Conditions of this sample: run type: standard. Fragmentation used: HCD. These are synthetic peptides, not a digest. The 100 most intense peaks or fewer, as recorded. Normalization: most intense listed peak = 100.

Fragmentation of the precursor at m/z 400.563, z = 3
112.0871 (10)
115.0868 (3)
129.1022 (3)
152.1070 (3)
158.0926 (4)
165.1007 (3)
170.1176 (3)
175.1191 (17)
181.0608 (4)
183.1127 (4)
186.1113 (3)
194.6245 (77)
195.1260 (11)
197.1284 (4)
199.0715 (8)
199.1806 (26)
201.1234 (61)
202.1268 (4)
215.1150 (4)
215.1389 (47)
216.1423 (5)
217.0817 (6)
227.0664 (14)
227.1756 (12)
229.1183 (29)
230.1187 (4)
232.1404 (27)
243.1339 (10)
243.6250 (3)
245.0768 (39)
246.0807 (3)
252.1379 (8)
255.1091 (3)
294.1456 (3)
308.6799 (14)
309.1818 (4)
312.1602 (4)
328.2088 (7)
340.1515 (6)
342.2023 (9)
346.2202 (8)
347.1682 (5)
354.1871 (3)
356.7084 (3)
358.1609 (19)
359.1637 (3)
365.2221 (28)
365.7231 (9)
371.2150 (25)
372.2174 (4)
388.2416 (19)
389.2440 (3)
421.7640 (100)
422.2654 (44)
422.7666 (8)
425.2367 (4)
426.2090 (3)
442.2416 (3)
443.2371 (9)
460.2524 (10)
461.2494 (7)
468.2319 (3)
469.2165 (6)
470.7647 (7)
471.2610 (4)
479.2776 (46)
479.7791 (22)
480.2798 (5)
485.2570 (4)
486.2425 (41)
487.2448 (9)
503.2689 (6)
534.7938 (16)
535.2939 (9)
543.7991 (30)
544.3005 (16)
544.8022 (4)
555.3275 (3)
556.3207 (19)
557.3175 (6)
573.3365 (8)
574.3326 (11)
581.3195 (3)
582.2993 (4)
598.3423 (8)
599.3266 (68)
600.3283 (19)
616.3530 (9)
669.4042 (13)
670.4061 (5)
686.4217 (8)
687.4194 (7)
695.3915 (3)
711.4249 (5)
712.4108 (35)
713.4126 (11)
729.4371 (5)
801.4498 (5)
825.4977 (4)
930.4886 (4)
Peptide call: LEDLLLDRGR
Estimated confidence: firm
Chemical formula: C51H90N16O17; Theoretical neutral mass: 1198.6670 Da; Intensity explained: 84%; Bonds covered: 9 of 9; Neutral mass: 1198.667 Da; Residues the ladder does not order: none
Identified fragments:
y1 +R	175.1191
y2 +G	232.1404
y3 +R	388.2416
y3^2+	194.6245
y4 +D	503.2689
y4^2+	252.1379
y5 +L	616.3530
y5^2+	308.6799
y6 +L	729.4371
y6^2+	365.2221
y7^2+ +L	421.7640
y8^2+ +D	479.2776
y9^2+ +E	543.7991
b2 +LE	243.1339
b3 +D	358.1609
y1-NH3	158.0926
y2-NH3	215.1150
y3-NH3	371.2150
y3-NH3^2+	186.1113
y4-H2O	485.2570
y4-NH3	486.2425
y4-NH3^2+	243.6250
y5-H2O	598.3423
y5-NH3	599.3266
y6-H2O	711.4249
y6-NH3	712.4108
y6-NH3^2+	356.7084
y7-NH3	825.4977
y8-NH3^2+	470.7647
y9-H2O^2+	534.7938
b3-H2O	340.1515
a2	215.1389
LL-CO internal	199.1806
DL-CO internal	201.1234
ED-CO internal	217.0817
ED-H2O internal	227.0664
LL internal	227.1756
DL internal	229.1183
ED internal	245.0768
DLL internal	342.2023
LDRG internal	442.2416
imm. R-NH3	112.0871
y3^2+ 13C	195.1260
DL-CO internal 13C	202.1268
a2 13C	216.1423
ED internal 13C	246.0807
y5^2+ 13C	309.1818
b3 13C	359.1637
y6^2+ 13C	365.7231
y3-NH3 13C	372.2174
y3 13C	389.2440
y7^2+ 13C	422.2654
y7^2+ 13C2	422.7666
y8^2+ 13C	479.7791
y8^2+ 13C2	480.2798
y4-NH3 13C	487.2448
y9-H2O^2+ 13C	535.2939
y9^2+ 13C	544.3005
y9^2+ 13C2	544.8022
y5-NH3 13C	600.3283
y6-NH3 13C	713.4126